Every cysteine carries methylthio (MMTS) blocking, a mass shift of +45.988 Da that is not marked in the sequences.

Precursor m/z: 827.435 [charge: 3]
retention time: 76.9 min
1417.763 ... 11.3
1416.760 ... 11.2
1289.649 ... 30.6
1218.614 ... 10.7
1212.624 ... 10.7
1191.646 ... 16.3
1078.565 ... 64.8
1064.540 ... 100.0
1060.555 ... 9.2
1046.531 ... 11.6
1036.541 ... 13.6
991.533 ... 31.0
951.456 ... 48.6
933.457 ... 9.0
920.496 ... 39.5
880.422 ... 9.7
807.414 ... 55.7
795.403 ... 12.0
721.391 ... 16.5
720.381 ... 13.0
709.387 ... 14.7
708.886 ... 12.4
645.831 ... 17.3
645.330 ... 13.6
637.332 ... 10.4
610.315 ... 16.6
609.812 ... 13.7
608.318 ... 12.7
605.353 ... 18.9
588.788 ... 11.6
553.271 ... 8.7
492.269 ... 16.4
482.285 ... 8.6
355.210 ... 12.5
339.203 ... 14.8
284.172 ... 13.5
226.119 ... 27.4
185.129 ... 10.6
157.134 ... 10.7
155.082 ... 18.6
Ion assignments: 284.172 = y2 +HK, 355.210 = y3 +A, 492.269 = y4 +H, 605.353 = y5 +L, 720.381 = y6 +D, 807.414 = y7 +S, 920.496 = y8 +L, 991.533 = y9 +A, 1078.565 = y10 +S, 1191.646 = y11 +L, 1416.760 = y14 +PGA, 708.886 = y14²⁺, 185.129 = b2 +LA, 608.318 = b7, 951.456 = b10 +LDD, 1064.540 = b11 +L, 1218.614 = b13 +PG, 609.812 = b13²⁺, 1289.649 = b14 +A, 645.330 = b14²⁺, 1060.555 = y10-H2O, 1046.531 = b11-H2O, 157.134 = a2, 1036.541 = a11, 155.082 = internal PG, 226.119 = internal PGA, 339.203 = internal LPGA, 610.315 = b13²⁺ 13C, 645.831 = b14²⁺ 13C, 709.387 = y14²⁺ 13C, 1417.763 = y14 13C
Likeliest peptide: LASAAGHLDDLPGALSALSDLHAHK [0.99]
Modified residues: none
Molecular formula: C108H174N32O35
Theoretical neutral mass: 2479.2819 Da
Share of listed intensity explained: 88%
Bonds covered: 15 of 24
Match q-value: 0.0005
Termini: one end was not made by the enzyme

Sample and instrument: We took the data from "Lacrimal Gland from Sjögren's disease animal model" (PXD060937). Species of origin: Mus musculus. Conditions of this sample: material: lacrimal gland; strain: BALB/c; health: healthy control; time: 38 weeks of age; extract: urea lysate, S-Trap tryptic digest. Proteins were cut into peptides with trypsin. Setup: Orbitrap Fusion ETD, HCD.